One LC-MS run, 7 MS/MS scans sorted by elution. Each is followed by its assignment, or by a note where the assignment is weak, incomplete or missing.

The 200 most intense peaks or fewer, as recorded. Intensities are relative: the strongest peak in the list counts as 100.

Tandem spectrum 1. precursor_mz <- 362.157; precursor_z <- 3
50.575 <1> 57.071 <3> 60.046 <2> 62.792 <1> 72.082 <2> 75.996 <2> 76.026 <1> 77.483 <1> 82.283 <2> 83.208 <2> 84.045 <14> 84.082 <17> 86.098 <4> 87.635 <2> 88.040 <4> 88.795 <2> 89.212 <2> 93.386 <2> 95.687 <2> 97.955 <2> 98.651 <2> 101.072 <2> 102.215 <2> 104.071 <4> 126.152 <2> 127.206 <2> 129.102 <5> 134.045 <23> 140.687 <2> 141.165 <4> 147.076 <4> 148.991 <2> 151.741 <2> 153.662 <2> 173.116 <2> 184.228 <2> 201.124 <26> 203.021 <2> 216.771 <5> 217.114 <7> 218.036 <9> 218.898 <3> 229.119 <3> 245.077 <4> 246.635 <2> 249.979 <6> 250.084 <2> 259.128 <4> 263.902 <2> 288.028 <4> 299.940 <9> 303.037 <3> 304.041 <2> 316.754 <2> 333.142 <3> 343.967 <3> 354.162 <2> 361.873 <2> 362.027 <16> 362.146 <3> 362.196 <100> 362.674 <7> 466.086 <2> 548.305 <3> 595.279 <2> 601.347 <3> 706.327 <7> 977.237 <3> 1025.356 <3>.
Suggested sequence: no peptide assigned

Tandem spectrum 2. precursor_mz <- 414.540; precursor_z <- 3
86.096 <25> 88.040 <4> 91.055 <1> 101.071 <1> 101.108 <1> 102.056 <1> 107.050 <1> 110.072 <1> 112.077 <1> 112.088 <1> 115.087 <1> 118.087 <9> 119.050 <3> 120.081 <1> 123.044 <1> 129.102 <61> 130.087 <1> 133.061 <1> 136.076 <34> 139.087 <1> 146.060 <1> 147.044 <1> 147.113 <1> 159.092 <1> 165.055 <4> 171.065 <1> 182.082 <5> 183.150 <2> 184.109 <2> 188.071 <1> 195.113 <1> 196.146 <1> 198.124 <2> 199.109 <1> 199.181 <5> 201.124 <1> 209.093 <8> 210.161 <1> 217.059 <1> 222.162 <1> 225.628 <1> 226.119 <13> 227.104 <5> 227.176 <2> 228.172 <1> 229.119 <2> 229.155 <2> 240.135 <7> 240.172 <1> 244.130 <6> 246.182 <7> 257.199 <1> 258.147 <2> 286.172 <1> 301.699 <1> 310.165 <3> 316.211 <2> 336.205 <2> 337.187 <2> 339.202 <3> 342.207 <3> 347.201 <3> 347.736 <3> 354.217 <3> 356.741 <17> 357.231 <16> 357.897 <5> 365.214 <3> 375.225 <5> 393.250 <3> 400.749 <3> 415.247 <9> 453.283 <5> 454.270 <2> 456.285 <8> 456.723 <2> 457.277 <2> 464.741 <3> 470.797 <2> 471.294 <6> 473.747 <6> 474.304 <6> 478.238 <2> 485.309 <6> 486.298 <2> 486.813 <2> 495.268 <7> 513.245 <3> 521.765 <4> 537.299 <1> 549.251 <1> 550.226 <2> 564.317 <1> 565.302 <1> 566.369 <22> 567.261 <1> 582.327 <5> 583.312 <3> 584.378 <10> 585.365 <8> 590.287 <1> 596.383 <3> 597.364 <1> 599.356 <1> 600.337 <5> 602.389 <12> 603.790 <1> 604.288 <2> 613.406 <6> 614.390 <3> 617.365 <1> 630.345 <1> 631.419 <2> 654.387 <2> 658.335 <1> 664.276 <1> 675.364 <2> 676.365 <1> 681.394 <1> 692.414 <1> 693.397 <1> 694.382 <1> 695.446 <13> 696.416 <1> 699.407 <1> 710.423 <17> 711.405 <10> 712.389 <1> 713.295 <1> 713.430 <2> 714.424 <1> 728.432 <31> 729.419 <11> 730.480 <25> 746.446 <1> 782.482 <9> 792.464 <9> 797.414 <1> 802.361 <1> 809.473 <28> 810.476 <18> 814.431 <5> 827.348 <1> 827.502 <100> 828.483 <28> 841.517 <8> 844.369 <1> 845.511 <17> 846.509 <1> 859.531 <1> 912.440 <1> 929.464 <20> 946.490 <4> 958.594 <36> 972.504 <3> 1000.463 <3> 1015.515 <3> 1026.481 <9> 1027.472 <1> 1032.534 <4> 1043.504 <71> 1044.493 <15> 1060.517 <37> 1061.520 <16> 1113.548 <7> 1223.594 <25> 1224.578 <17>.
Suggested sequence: QLRNYRDNY
Confidence in the match: highly likely, 95%
Ions assigned: 182.082 -> y1 | 844.369 -> y6 | 1000.463 -> y7 | 1113.548 -> y8 | 675.364 -> b5 | 946.490 -> b7 | 473.747 -> b7(2+) | 550.226 -> y4-NH3 | 713.295 -> y5-NH3 | 495.268 -> b4-NH3 | 658.335 -> b5-NH3 | 814.431 -> b6-NH3 | 929.464 -> b7-NH3 | 464.741 -> b7-H2O(2+) | 1043.504 -> b8-NH3 | 521.765 -> b8-H2O(2+) | 101.071 -> a1 | 86.096 -> imm. L/I | 88.040 -> imm. D | 112.088 -> imm. R-NH3 | 136.076 -> imm. Y | 676.365 -> b5 13C

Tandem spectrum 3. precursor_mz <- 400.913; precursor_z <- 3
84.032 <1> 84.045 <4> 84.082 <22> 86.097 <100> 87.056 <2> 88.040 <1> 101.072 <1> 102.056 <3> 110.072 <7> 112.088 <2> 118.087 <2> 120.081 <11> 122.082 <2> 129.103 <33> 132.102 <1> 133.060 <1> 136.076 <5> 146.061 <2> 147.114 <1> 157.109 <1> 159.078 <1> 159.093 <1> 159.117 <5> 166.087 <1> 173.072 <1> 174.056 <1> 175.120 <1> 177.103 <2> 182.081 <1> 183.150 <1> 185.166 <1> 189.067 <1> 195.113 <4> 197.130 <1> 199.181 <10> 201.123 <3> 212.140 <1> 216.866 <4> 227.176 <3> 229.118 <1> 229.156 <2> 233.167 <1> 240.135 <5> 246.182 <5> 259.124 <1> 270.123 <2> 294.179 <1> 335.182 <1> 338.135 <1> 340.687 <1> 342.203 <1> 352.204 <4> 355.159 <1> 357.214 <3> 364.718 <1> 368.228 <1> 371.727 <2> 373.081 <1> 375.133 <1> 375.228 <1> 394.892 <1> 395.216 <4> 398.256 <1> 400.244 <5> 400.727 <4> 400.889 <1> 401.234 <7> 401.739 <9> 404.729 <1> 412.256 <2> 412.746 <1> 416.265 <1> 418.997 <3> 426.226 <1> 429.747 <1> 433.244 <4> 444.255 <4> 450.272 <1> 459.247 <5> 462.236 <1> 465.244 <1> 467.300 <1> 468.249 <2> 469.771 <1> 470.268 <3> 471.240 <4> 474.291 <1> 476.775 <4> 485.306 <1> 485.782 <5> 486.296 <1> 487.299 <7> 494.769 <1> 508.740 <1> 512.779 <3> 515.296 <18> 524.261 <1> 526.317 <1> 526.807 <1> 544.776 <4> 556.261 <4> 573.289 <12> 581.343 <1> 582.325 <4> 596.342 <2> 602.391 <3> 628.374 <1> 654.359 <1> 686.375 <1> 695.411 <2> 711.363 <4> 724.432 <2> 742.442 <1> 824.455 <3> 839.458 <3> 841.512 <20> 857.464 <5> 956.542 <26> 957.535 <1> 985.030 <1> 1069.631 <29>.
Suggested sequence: LLSTAKQDLVL
Confidence in the match: more likely than not, 75%
Ions assigned: 132.102 -> y1 | 444.255 -> y8(2+) | 227.176 -> b2 | 486.296 -> b5 | 742.442 -> b7 | 371.727 -> b7(2+) | 857.464 -> b8 | 485.782 -> b9(2+) | 1069.631 -> b10 | 956.542 -> y9-H2O | 724.432 -> b7-H2O | 839.458 -> b8-H2O | 476.775 -> b9-H2O(2+) | 526.317 -> b10-H2O(2+) | 526.807 -> b10-NH3(2+) | 199.181 -> a2 | 201.123 -> internal LS | 229.118 -> internal DL | 84.045 -> imm. Q-NH3 | 84.082 -> imm. K-NH3 | 86.097 -> imm. L/I | 88.040 -> imm. D | 101.072 -> imm. Q

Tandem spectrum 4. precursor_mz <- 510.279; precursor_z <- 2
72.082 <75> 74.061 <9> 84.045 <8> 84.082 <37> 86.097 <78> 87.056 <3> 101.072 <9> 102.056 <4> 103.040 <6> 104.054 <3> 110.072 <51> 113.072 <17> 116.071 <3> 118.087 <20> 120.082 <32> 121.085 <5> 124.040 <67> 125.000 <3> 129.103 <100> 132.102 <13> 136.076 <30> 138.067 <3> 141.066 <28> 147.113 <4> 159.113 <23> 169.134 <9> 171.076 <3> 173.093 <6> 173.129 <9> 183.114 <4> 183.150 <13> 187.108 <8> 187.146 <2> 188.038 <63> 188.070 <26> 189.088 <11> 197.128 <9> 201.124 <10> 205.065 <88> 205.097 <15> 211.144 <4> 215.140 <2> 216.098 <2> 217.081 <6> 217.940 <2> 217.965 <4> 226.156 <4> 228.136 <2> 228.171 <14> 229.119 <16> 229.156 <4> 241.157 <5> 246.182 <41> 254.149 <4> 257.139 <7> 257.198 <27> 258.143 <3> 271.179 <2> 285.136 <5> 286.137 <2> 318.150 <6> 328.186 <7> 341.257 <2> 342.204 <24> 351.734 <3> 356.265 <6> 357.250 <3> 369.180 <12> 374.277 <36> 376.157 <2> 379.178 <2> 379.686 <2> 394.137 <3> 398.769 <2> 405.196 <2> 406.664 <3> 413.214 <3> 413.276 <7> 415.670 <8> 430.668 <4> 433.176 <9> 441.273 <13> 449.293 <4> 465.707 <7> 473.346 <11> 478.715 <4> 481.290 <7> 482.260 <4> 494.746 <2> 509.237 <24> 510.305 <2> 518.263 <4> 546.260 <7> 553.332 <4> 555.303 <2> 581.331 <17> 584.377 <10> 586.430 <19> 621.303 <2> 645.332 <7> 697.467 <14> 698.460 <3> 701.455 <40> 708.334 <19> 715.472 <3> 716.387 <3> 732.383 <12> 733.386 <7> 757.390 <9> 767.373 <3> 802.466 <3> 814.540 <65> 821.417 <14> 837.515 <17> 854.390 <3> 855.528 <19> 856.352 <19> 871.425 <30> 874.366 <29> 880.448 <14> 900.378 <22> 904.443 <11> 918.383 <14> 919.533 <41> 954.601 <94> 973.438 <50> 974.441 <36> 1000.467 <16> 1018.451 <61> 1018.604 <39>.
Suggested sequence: not identified
Some peaks fit a peptide that may have been co-isolated: GM[Oxidation]LDLVKKV (2+), giving 118.087 -> y1 | 205.065 -> b2 | 246.182 -> y2 | 318.150 -> b3 | 374.277 -> y3 | 433.176 -> b4 | 473.346 -> y4 | 546.260 -> b5 | 586.430 -> y5 | 645.332 -> b6 | 701.455 -> y6 | 814.540 -> y7

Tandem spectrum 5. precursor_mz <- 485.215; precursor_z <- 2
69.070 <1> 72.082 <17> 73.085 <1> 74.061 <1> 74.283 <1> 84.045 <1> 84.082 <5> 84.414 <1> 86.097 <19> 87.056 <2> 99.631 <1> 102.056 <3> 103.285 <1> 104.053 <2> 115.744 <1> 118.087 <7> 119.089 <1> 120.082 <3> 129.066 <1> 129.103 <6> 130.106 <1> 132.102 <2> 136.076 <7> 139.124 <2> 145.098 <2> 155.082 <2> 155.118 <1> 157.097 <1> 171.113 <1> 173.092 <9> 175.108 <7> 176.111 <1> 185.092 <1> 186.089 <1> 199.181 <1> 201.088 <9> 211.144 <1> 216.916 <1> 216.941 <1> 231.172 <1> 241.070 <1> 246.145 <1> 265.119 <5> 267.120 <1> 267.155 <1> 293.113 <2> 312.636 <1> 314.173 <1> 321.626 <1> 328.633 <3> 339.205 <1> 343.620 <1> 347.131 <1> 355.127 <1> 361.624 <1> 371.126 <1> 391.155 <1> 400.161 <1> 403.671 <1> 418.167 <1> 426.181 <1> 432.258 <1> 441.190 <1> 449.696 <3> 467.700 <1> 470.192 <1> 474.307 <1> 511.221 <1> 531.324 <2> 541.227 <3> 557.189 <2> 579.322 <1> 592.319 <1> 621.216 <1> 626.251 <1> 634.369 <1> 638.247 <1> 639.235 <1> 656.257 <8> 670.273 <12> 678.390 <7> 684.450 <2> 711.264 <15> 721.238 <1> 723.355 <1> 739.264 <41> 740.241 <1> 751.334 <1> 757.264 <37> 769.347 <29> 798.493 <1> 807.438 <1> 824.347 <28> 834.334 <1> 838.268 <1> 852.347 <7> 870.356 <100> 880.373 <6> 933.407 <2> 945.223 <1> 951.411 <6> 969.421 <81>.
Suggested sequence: unassigned

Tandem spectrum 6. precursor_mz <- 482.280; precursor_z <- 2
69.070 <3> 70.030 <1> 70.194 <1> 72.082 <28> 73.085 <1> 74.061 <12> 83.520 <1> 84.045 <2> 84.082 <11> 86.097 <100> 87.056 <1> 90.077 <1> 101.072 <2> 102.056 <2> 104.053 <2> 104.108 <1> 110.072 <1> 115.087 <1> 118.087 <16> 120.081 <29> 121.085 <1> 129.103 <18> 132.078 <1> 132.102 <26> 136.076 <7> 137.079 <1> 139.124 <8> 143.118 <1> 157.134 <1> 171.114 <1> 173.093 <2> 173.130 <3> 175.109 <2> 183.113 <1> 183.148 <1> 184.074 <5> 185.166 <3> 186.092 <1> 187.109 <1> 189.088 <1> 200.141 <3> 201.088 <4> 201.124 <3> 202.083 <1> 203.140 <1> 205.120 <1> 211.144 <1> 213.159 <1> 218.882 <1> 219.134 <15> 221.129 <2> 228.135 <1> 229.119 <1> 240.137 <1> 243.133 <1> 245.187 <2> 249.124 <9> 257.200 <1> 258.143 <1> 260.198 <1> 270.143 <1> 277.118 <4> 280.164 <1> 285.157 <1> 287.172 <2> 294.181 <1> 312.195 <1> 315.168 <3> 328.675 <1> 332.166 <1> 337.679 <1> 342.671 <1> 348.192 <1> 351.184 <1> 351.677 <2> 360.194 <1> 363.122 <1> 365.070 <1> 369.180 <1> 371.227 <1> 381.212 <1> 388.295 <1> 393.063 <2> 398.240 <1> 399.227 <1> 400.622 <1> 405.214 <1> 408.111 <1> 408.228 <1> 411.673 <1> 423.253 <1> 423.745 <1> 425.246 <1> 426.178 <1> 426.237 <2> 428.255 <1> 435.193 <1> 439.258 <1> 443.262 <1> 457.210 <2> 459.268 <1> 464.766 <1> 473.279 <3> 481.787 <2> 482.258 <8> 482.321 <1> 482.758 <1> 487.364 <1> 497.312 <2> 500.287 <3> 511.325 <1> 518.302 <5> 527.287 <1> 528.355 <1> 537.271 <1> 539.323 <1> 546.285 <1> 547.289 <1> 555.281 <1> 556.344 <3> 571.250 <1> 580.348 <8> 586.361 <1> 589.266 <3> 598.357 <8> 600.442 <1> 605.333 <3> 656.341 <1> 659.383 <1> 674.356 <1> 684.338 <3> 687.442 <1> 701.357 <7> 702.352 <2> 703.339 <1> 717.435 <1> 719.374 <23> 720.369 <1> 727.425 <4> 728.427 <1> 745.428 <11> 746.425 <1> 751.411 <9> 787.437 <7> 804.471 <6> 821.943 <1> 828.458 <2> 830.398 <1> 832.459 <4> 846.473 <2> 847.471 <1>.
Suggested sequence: unknown

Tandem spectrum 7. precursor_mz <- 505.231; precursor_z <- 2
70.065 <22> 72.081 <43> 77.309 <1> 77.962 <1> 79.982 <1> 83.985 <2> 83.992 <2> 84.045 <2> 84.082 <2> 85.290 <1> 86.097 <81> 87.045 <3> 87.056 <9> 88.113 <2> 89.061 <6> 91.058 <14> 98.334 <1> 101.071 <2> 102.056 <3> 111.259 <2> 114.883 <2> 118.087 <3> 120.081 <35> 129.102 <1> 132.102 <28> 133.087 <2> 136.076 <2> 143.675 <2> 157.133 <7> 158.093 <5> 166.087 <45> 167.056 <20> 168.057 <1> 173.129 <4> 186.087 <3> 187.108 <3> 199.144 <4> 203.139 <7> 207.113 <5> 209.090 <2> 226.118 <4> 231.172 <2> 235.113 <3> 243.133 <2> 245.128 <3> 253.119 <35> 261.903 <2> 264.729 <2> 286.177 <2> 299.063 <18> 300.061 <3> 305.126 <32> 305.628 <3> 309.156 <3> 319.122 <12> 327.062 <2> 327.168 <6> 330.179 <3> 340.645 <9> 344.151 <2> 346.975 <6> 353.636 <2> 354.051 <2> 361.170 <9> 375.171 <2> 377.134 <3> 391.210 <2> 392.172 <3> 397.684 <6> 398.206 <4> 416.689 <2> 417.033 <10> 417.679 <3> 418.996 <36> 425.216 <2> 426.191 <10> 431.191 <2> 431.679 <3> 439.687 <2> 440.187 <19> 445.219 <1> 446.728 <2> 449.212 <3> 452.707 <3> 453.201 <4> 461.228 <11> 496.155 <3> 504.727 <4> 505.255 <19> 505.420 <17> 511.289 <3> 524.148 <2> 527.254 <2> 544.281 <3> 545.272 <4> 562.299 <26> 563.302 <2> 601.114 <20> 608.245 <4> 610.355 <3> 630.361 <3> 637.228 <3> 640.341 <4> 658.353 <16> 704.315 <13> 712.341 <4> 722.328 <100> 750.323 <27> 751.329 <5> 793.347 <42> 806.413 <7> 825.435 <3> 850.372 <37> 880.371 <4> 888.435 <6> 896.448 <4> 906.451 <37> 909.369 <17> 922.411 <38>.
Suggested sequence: no peptide assigned

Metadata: Taxon: Homo sapiens. Conditions of this sample: extract: MHC class I immunoprecipitated peptides. Which protease was used? None; the peptides were measured undigested. Recorded on orbitrap.